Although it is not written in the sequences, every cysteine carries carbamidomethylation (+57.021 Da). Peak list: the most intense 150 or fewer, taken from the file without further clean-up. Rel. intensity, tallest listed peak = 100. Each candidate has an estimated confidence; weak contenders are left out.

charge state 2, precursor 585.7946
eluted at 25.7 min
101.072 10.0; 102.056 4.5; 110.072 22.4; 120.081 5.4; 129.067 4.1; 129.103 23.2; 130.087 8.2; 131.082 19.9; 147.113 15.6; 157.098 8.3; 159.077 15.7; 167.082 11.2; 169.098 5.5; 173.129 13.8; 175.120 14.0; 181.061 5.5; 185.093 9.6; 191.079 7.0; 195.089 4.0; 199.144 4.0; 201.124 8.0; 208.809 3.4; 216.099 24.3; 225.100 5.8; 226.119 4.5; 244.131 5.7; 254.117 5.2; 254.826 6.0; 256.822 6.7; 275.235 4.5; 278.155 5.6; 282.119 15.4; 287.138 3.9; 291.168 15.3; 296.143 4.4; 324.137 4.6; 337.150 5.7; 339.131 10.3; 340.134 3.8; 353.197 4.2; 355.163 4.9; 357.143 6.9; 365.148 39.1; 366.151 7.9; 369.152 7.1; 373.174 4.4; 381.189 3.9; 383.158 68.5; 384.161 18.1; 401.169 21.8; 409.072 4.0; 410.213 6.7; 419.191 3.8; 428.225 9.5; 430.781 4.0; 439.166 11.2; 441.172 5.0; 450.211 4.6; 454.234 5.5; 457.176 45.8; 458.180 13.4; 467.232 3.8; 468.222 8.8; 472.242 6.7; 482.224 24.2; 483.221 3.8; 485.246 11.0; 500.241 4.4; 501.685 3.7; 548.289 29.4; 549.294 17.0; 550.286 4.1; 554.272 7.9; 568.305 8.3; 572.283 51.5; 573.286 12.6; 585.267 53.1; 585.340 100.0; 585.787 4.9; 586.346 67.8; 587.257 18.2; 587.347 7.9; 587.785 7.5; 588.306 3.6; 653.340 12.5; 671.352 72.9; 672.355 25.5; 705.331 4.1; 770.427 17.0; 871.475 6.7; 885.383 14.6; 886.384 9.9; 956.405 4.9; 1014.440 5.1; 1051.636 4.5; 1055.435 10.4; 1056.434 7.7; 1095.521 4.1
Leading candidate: [Gln->pyro-Glu]-QSTTVVSGHSGK, almost certain
Mods: cyclisation to pyroglutamate on the N-terminus
Calculated mass: 1169.5677 Da
Intensity explained: 43%
Bond coverage: 8 of 11
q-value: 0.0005
Protein's organism: Candida albicans
Observed mass: 1169.575 Da
Stretches of unproven order: Q1-T3, S10-G11
Fragment ions: 671.352 y7, 383.158 b4-H2O, 572.283 y6, 672.355 y7 isotope, 482.224 b5-H2O, 129.103 y1-H2O, 110.072 imm. H, 401.169 b4, 384.161 b4-H2O isotope, 770.427 y8, 147.113 y1, 282.119 SGH internal, 291.168 y3, 173.129 TV-CO internal, 573.286 y6 isotope, 653.340 y7-H2O, 485.246 y5, 101.072 imm. Q, 428.225 y4, 468.222 y5-NH3, 130.087 y1-NH3, 201.124 TV internal, 554.272 y6-H2O, 369.152 SGHS internal, 871.475 y9, 472.242 a5, 410.213 y4-H2O, 225.100 HS internal, 244.131 VSG internal, 181.061 b2-H2O, 226.119 VSG-H2O internal, 373.174 a4, 500.241 b5, 199.144 VV internal, 195.089 GH internal, 381.189 VSGH internal, 467.232 y5-H2O, 483.221 b5-NH3

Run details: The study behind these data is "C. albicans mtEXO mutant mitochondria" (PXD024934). Sample source (organism): Candida albicans. Sample details: material: isolated mitochondria; extract: FASP trypsin digest. Digest: trypsin. Peptides were fragmented with HCD and the spectra were recorded on LTQ Orbitrap Elite.